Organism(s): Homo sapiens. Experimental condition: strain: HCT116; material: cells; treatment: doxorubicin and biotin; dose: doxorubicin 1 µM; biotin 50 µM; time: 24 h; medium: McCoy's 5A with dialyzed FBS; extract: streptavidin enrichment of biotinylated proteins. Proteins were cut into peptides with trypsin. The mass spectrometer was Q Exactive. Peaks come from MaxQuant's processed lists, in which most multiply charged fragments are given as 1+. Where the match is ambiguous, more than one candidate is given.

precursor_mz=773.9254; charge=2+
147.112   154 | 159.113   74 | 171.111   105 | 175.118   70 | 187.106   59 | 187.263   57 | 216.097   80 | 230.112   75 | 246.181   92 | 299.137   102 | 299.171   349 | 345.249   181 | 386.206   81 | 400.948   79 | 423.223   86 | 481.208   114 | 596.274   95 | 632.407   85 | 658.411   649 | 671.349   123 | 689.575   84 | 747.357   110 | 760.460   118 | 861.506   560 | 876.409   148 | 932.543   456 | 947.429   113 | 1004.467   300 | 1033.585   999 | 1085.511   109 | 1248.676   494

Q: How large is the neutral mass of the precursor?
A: From (m/z − 1.00728) × 2 we get 1545.836 Da.

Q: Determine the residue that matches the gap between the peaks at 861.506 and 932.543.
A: A difference of 71.037 is observed; it matches alanine (A), residue mass 71.037.

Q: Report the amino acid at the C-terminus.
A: Lysine (K).

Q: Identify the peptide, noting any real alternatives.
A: VAQSQTATQTSVVVK
Reliability: 0.99

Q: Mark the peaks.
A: 147.112 = y(1)+, 159.113 = internal-SV-CO, 171.111 = b(2)+, 187.106 = internal-SV, 216.097 = internal-QS, 230.112 = internal-QT, 246.181 = y(2)+, 299.171 = b(3)+, 345.249 = y(3)+, 386.206 = b(4)+, 632.407 = y(6)+, 760.460 = y(7)+, 861.506 = y(8)+, 932.543 = y(9)+, 1033.585 = y(10)+, 1085.511 = b(11)-H2O+, 1248.676 = y(12)+

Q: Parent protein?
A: BRCA2-interacting transcriptional repressor EMSY (EMSY, Q7Z589), residues 873 to 887.

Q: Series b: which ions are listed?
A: b2, b3 and b4.